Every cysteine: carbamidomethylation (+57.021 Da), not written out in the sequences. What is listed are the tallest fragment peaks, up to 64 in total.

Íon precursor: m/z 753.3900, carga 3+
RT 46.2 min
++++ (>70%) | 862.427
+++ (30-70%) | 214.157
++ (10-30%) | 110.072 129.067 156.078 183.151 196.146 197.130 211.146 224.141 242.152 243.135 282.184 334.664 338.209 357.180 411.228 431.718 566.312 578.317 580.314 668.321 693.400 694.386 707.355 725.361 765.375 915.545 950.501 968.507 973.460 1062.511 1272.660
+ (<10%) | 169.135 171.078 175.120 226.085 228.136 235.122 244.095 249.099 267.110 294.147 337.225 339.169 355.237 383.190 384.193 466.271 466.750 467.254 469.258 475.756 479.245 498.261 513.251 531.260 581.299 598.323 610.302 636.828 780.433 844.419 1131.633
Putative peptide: QILENLSTSPLAEPPHFVEH
Confidence in the match: 99%
Mods: none; Elemental formula: C102H156N26O32; Monoisotopic mass: 2257.1379 Da; Intensity explained: 80%; Protein: Protein N-terminal asparagine amidohydrolase (NTAN1, Q96AB6); Neutral mass: 2257.148 Da
Fragment matches: 110.07 is imm. H, 156.08 is y1, 183.15 is int(PL-CO), 211.15 is int(PL), 214.16 is a2, 224.14 is b2-H2O, 226.09 is int(EN-H2O), 228.14 is int(NL), 235.12 is int(PH), 242.15 is b2, 243.14 is int(LE), 244.10 is int(EN), 267.11 is y2-H2O, 282.18 is int(PLA), 334.66 is y5++, 337.23 is b3-H2O, 338.21 is b3-NH3, 339.17 is int(LEN-H2O), 355.24 is b3, 357.18 is int(LEN), 383.19 is y6++, 384.19 is y3, 411.23 is int(PLAE), 431.72 is y7++, 466.27 is b4-H2O, 467.25 is b4-NH3, 479.25 is int(PPHF), 513.25 is y4-H2O, 531.26 is y4, 578.32 is int(PPHFV), 580.31 is b5-H2O, 581.30 is b5-NH3, 598.32 is b5, 610.30 is int(PHFVE), 636.83 is y11++, 668.32 is y5, 693.40 is b6-H2O, 694.39 is b6-NH3, 707.36 is int(PPHFVE), 765.38 is y6, 780.43 is b7-H2O, 844.42 is y7-H2O, 862.43 is y7, 968.51 is b9-H2O, 973.46 is y8-H2O, 1062.51 is y9, 1272.66 is y11

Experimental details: Species sampled: Homo sapiens. Fragmentation technique: HCD.